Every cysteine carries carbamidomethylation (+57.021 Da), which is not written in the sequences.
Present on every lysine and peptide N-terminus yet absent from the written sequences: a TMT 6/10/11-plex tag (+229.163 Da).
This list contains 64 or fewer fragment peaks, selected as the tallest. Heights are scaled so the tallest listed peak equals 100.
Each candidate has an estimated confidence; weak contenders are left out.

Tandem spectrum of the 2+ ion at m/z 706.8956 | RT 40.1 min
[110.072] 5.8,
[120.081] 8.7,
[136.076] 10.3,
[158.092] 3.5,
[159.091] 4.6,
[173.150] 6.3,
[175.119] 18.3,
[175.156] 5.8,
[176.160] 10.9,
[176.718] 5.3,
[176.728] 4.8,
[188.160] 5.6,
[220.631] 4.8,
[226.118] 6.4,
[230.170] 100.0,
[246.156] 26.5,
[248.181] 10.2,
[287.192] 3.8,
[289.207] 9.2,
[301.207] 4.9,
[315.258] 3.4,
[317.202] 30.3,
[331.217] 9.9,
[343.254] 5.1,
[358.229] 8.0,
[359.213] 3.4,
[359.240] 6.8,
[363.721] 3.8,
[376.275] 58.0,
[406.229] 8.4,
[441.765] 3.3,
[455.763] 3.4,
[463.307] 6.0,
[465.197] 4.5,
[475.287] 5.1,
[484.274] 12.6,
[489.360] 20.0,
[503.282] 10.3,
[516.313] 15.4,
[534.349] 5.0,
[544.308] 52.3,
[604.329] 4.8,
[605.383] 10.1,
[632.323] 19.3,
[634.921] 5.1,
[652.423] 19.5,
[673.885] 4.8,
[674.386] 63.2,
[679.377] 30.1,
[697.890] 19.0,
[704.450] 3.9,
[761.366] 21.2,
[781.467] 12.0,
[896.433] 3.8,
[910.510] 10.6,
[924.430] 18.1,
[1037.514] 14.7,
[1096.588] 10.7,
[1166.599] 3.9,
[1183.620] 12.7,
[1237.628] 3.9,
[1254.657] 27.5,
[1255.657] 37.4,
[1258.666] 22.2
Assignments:
376.28 y(1)
489.36 y(2)
652.42 y(3)
781.47 y(4)
910.51 y(5)
1096.59 y(6)
317.20 b(1)
503.28 b(2)
632.32 b(3)
761.37 b(4)
924.43 b(5)
1037.51 b(6)
289.21 a(1)
475.29 a(2)
604.33 a(3)
896.43 a(5)
697.89 precursor-H2O++
136.08 Imm-Y
159.09 Imm-W
230.17 whole tag
Hits:
1) SWEEYIK: 99%
Modified residues: only the fixed ones
Elemental formula: C61[13C]8H103N11[15N]2O18
Theoretical neutral mass: 1411.7753 Da
Error: +0.9 ppm
Matched intensity: 44%
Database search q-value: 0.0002
Measured neutral mass: 1411.777 Da

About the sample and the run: Origin (species): Oceanidesulfovibrio marinus. Sample conditions: run type: fraction series; strain: CS1; material: cells. Digestion: trypsin. Instrument: Q Exactive Plus (fragmentation by HCD).